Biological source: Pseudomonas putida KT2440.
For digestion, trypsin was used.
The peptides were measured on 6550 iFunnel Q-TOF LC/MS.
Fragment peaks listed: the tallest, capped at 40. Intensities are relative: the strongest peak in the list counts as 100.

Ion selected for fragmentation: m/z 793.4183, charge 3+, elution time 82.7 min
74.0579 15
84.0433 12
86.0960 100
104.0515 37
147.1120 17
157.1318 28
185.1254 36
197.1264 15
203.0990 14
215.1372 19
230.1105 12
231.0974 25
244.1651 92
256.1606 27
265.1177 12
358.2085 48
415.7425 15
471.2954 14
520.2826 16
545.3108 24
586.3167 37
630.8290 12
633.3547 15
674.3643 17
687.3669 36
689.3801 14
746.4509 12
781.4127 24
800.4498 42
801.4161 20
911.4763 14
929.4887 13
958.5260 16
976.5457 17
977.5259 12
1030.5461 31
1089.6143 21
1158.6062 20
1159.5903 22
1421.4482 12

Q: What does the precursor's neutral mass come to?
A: Applying (m/z − 1.00728) × 3 yields 2377.233 Da.

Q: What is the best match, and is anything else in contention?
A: LAATYIITELMGATELTDLNPK
Est. probability: 99%

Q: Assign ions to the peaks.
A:
- y1, 147.1120
- y2, 244.1651
- y3, 358.2085
- y4, 471.2954
- y5, 586.3167
- y6, 687.3669
- y7, 800.4498
- y8, 929.4887
- y9, 1030.5461
- y11, 1158.6062
- b2, 185.1254
- b3, 256.1606
- b5, 520.2826
- b6, 633.3547
- b7, 746.4509
- b9, 976.5457
- b10, 1089.6143
- y8-H2O, 911.4763
- b9-H2O, 958.5260
- a2, 157.1318
- internal IT-H2O, 197.1264
- internal IT, 215.1372
- internal TE, 231.0974
- internal TY, 265.1177
- imm E-H2O, 84.0433
- imm L/I, 86.0960
- imm M, 104.0515

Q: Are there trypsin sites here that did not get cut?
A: The peptide contains none.

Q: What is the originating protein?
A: Dehydrogenase subunit (PP_1661, Q88MB3), residues 518 to 539.

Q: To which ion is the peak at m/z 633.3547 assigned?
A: The signal at m/z 633.3547 is annotated b6: the first 6 residues (LAATYI), charge 1+.